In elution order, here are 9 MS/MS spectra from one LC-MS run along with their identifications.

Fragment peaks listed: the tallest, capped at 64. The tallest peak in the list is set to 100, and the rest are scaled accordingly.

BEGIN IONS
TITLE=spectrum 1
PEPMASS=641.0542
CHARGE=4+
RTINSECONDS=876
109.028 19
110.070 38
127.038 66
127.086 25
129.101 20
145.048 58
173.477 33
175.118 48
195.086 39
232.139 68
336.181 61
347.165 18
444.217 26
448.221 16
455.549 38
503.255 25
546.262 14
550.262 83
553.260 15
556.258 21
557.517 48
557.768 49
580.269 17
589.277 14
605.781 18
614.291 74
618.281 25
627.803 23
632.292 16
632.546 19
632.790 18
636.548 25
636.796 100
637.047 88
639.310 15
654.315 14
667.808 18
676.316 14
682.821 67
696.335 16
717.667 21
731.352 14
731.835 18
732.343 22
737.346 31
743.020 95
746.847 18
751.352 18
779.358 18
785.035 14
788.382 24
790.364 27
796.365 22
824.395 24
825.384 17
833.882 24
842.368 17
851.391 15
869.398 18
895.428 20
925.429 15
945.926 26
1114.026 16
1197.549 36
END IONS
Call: RPEQQGQASSQHQGGQGEARPGDR
Confidence: confident
Other candidates: none close
Matched intensity: 53% | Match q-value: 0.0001
What each peak is: prec-NH3^4 636.796, prec-NH3^4 isotope 637.047, y11^2 550.262, y12^2 614.291, y13^2 682.821, y6^2 336.181, y1 175.118, y13^3 455.549, immonium H 110.070, b11 1197.549, y15^2 790.364, b18^2 945.926, y4 444.217, prec-H2O^4 636.548, y16^2 833.882, b7 824.395, b23^3 796.365, b13^2 isotope 732.343, y16^3 556.258, b8 895.428, y17^2 869.398, b13^2 731.835, b12^2 667.808, y3 347.165, b14-H2O^2 751.352, y12-NH3^2 605.781, y14^2 746.847, b6 696.335, b8^2 448.221, b5 639.310

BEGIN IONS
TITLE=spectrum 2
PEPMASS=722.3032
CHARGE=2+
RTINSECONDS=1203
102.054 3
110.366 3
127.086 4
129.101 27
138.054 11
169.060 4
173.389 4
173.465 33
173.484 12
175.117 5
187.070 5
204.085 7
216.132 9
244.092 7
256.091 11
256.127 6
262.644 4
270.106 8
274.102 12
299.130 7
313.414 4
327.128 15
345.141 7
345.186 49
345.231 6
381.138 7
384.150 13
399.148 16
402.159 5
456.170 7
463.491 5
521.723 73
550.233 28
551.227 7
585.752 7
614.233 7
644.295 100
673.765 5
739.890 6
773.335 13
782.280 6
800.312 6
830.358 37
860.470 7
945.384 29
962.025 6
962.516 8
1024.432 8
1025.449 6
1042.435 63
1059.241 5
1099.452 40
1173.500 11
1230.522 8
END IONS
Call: NTEGSYLC[+57.0215]SC[+57.0215]PR
Confidence: probable
Other candidates: none close
Matched intensity: 36% | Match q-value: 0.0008
What each peak is: y8^2 521.723, y8 1042.435, y9 1099.452, y9^2 550.233, b3-H2O 327.128, b4-H2O 384.150, int(EGS) 274.102, int(EGS-H2O) 256.091, y8-H2O 1024.432, b3 345.141, b4 402.159, y1 175.117, immonium E 102.054

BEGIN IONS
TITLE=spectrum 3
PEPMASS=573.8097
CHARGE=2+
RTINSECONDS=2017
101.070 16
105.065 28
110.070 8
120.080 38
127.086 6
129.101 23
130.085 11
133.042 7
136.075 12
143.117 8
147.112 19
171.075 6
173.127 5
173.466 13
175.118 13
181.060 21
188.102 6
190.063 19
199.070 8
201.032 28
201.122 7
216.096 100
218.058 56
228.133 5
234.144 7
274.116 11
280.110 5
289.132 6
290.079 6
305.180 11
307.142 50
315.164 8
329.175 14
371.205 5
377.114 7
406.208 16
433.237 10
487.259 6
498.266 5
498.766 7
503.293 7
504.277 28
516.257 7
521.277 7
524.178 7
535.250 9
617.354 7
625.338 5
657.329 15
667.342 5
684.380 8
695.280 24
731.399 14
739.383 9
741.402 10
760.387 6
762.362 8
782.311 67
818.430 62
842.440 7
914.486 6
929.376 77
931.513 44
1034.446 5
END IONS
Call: SQISNIAQASK
Confidence: confident
Other candidates: none close
Matched intensity: 36% | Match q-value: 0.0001
What each peak is: b2 216.096, y8 818.430, y9 931.513, y5 504.277, y1-H2O 129.101, y1 147.112, immonium Q 101.070, y7 731.399, y1-NH3 130.085, y3 305.180, y4 433.237, int(ISN) 315.164, b2-NH3 199.070, y6 617.354, b8 842.440, y2 234.144, y9-NH3 914.486, a2 188.102

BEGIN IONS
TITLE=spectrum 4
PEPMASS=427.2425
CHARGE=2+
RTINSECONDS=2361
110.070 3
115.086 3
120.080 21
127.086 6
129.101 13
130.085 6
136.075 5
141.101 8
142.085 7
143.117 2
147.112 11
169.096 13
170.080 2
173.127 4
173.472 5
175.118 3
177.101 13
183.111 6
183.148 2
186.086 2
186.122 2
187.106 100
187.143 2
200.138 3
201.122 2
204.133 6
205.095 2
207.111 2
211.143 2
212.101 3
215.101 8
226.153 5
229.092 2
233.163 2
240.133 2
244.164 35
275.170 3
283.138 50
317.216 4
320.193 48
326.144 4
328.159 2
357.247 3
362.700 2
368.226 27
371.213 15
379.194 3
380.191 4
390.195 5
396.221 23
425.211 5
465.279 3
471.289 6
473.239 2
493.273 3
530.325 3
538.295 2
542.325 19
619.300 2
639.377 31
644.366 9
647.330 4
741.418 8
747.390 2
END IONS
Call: DVPANIPK
Confidence: confident
Other candidates: none close
Matched intensity: 64% | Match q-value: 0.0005
What each peak is: a2 187.106, int(PAN) 283.138, y6^2 320.193, y2 244.164, y6 639.377, int(PANI) 396.221, y5 542.325, int(PA) 169.096, y1-H2O 129.101, y1 147.112, b2 215.101, int(PA-CO) 141.101, y4 471.289, y1-NH3 130.085, y2-H2O 226.153, y3 357.247, int(PANIP) 493.273, int(AN) 186.086
Probably co-isolated: LPNNVLGK/2 at m/z 427.76, with y2 204.133, b2 211.143, y3 317.216, y5 530.325, b5 538.295, y6 644.366, y7 741.418

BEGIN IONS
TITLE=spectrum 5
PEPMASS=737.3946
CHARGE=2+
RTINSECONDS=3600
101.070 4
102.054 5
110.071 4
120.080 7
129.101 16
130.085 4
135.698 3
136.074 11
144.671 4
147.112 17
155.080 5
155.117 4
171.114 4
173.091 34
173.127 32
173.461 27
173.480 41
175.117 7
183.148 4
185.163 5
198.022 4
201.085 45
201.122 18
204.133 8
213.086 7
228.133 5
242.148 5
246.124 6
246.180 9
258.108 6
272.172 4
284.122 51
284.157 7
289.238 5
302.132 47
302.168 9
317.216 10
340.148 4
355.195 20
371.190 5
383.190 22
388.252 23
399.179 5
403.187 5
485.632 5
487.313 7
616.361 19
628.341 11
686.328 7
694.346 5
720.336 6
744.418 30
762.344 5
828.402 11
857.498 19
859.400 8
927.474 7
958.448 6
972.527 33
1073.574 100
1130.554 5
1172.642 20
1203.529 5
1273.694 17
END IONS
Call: AETVTDLQEVAAVK
Confidence: confident
Other candidates: none close
Matched intensity: 69% | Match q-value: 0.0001
What each peak is: y10 1073.574, b3-H2O 284.122, b3 302.132, b2 201.085, a2 173.091, y9 972.527, int(TV-CO) 173.127, y7 744.418, y4 388.252, b4-H2O 383.190, y11 1172.642, y6 616.361, y8 857.498, int(TV) 201.122, y1 147.112, y12 1273.694, y1-H2O 129.101, y12-H2O^2 628.341, y3 317.216, y2 246.180, int(TVT) 302.168, int(TVT-H2O) 284.157, int(QE) 258.108, immonium E 102.054, int(LQE) 371.190, int(LQ) 242.148, y1-NH3 130.085, immonium Q 101.070

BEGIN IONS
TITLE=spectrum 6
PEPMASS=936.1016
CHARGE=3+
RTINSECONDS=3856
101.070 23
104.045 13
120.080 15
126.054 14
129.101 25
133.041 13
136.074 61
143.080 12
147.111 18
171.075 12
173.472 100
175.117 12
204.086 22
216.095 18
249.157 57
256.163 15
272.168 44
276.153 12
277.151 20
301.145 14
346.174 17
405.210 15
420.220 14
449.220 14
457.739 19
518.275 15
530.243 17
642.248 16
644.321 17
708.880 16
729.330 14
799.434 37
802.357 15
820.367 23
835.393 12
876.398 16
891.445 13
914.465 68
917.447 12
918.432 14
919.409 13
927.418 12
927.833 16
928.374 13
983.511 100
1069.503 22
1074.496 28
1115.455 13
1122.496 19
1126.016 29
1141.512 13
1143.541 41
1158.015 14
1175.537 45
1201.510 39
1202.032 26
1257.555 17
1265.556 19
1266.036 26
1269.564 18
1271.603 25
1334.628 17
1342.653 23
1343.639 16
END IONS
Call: YLQSAYEREEFSQTC[+57.0215]PADIEIEK
Confidence: probable
Other candidates: none close
Matched intensity: 36% | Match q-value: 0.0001
What each peak is: y8 914.465, immonium Y 136.074, a2 249.157, y10 1175.537, y9 1074.496, y1-H2O 129.101, immonium Q 101.070, b2 277.151, y8^2 457.739, y21^2 1265.556, y18^2 1122.496, b10 1269.564, y1 147.111, b21-NH3^2 1257.555, immonium F 120.080, b3 405.210, y4 518.275, y8-NH3^2 449.220, y19^2 1158.015, immonium C(cam) 133.041, y2 276.153

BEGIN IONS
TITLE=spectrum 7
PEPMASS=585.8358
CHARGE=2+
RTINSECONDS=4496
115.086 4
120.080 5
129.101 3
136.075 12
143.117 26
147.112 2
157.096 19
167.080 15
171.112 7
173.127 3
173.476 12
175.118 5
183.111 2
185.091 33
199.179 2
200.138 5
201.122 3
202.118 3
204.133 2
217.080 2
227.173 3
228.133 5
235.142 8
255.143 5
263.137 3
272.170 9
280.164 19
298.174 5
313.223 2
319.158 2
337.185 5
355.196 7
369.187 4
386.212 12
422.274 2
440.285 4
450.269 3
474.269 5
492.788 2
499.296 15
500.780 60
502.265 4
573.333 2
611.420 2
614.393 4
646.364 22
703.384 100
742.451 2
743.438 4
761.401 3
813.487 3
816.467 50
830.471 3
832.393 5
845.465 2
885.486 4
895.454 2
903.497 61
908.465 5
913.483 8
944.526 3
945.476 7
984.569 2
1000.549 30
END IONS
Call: GLPSLGFINPR
Confidence: confident
Other candidates: none close
Matched intensity: 80% | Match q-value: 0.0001
What each peak is: y6 703.384, y8 903.497, y9^2 500.780, y7 816.467, int(PS) 185.091, y9 1000.549, a2 143.117, y5 646.364, int(LPS-H2O) 280.164, int(PS-CO) 157.096, y4 499.296, int(PS-H2O) 167.080, y3 386.212, y2 272.170, b4 355.196, b2 171.112, y2-NH3 255.143, int(LPS) 298.174, immonium F 120.080, int(IN-CO) 200.138, y1 175.118, int(IN) 228.133, b4-H2O 337.185, y8-H2O 885.486, y3-NH3 369.187, int(PSLGF) 502.265, b5-H2O 450.269, int(SL) 201.122, int(SL-CO) 173.127, int(SL-H2O) 183.111

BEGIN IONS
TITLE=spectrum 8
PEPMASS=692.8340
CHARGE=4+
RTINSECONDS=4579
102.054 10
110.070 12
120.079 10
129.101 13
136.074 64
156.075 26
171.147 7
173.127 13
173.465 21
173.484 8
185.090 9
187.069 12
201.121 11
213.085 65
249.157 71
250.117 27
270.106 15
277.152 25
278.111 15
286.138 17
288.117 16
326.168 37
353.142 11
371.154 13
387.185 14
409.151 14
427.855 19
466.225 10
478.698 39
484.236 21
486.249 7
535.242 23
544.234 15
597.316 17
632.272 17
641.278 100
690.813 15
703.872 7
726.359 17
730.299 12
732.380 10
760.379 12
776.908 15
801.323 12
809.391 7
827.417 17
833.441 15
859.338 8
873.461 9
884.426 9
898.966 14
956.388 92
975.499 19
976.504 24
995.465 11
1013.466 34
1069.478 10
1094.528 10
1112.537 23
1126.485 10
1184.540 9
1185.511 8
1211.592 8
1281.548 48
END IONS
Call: LYPGDTILETGEVVPDLPEADGHGHH
Confidence: probable
Other candidates: none close
Matched intensity: 66% | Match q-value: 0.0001
What each peak is: y12^2 641.278, y9 956.388, a2 249.157, int(PD) 213.085, immonium Y 136.074, y12 1281.548, y9^2 478.698, int(PDL) 326.168, y1 156.075, b2 277.152, y10^2 535.242, int(PGDTI) 484.236, y12^3 427.855, y12-H2O^2 632.272, int(PGDTIL) 597.316, int(GEV) 286.138, int(ETG) 288.117, y5 544.234, y13^2 690.813, int(PGD) 270.106, int(GDTI) 387.185, int(PGDT) 371.154, int(GE) 187.069, immonium H 110.070, y7 730.299, b7 760.379, immonium E 102.054, y10 1069.478, b8 873.461, int(PD-CO) 185.090, y8 859.338

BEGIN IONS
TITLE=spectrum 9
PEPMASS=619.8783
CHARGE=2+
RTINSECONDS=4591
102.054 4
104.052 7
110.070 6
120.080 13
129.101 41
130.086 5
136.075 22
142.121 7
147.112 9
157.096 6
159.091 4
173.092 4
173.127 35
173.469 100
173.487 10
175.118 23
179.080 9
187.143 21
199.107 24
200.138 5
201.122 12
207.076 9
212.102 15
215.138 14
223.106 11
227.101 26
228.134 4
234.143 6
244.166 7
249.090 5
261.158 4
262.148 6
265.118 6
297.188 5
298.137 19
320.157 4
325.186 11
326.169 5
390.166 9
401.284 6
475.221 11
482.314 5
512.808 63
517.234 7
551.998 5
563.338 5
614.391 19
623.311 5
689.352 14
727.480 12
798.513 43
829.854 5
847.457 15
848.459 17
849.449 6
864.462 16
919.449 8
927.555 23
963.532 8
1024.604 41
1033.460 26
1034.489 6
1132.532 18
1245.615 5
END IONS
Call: ITPEALNVLIR
Confidence: confident
Other candidates: none close
Matched intensity: 32% | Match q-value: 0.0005
What each peak is: y9^2 512.808, y7 798.513, y9 1024.604, y8 927.555, y1 175.118, a2 187.143, y5 614.391, int(PEA) 298.137, b2 215.138, y6 727.480, y3 401.284, y10^2 563.338, immonium E 102.054

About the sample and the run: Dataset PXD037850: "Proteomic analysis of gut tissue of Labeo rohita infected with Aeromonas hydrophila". The sample was sourced from Labeo rohita. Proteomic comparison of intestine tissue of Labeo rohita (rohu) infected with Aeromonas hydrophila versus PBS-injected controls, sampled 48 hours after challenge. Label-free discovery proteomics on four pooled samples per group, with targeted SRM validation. The sample: material: intestine tissue; treatment: vehicle (PBS injection); time: 48 hours post infection. Peptides were produced with trypsin as the protease. The peptide ions were fragmented by HCD; the mass spectrometer was Orbitrap Fusion.